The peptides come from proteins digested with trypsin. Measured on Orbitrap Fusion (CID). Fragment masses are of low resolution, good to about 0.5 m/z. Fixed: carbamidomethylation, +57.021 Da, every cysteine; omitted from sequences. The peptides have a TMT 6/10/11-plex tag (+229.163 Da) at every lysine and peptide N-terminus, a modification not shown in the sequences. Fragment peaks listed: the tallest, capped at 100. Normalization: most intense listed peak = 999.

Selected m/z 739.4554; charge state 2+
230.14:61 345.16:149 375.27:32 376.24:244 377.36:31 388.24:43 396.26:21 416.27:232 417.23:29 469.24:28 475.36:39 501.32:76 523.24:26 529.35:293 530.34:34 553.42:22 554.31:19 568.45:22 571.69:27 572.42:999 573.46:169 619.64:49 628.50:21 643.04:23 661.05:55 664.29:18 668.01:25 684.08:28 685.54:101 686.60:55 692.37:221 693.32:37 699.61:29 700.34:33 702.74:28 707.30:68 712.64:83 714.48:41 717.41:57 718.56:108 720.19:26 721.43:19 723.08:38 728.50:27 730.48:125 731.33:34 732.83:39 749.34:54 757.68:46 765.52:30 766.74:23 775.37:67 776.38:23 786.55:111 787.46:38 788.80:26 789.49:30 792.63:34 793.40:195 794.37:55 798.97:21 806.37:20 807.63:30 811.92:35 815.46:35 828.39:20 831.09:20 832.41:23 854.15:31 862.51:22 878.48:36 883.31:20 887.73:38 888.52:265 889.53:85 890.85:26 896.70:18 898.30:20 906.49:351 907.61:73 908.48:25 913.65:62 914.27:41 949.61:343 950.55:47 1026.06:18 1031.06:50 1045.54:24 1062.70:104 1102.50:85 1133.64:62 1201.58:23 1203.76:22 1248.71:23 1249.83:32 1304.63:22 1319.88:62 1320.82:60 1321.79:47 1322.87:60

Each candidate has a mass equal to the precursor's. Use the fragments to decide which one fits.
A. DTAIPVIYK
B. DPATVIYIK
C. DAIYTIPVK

C, namely DAIYTIPVK. b and y ions matched in the spectrum: 4 for A, 5 for B and 15 for C.

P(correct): 0.99
Fragment ions: 345.16 = b_1, 376.24 = y_1, 377.36 = y_1 isotope, 388.24 = a_2, 416.27 = b_2, 417.23 = b_2 isotope, 475.36 = y_2, 501.32 = a_3, 529.35 = b_3, 530.34 = b_3 isotope, 572.42 = y_3, 573.46 = y_3 isotope, 685.54 = y_4, 686.60 = y_4 isotope, 692.37 = b_4, 693.32 = b_4 isotope, 730.48 = precursor-H2O 2+, 775.37 = b_5-H2O, 776.38 = b_5-H2O isotope, 786.55 = y_5, 787.46 = y_5 isotope, 793.40 = b_5, 794.37 = b_5 isotope, 888.52 = b_6-H2O, 889.53 = b_6-H2O isotope, 906.49 = b_6, 907.61 = b_6 isotope, 949.61 = y_6, 950.55 = y_6 isotope, 1062.70 = y_7, 1102.50 = b_8, 1133.64 = y_8